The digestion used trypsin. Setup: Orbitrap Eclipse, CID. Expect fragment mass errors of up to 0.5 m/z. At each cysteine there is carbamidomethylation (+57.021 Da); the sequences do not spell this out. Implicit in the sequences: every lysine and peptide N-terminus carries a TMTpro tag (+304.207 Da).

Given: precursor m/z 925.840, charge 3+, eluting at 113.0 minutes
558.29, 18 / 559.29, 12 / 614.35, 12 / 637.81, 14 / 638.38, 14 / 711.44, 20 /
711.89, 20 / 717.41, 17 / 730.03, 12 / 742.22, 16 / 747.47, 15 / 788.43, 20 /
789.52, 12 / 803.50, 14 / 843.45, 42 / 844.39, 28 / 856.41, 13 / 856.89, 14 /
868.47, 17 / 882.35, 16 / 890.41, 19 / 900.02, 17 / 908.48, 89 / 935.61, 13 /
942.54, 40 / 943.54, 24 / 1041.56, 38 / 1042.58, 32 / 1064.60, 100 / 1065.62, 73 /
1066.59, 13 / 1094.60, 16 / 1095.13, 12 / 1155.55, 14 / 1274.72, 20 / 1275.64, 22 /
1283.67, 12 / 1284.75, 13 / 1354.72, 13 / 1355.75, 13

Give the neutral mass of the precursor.
2774.498 Da, where the mass equals 3 times (m/z − 1.00728).

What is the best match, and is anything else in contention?
GLLEAFEPIFAEIVVTQNTSHR - high

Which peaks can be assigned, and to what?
{"1064.60": "b7", "908.48": "b14-H2O++", "1065.62": "b7 M+1", "843.45": "y7", "942.54": "y8", "1041.56": "y9", "1042.58": "y9 M+1", "844.39": "y7 M+1", "943.54": "y8 M+1", "1274.72": "b9", "788.43": "b5", "868.47": "b13++", "717.41": "b4", "1094.60": "y19++", "856.89": "y15++", "1354.72": "y12", "935.61": "b6", "1355.75": "y12 M+1", "614.35": "y5", "1283.67": "y11", "789.52": "b5 M+1"}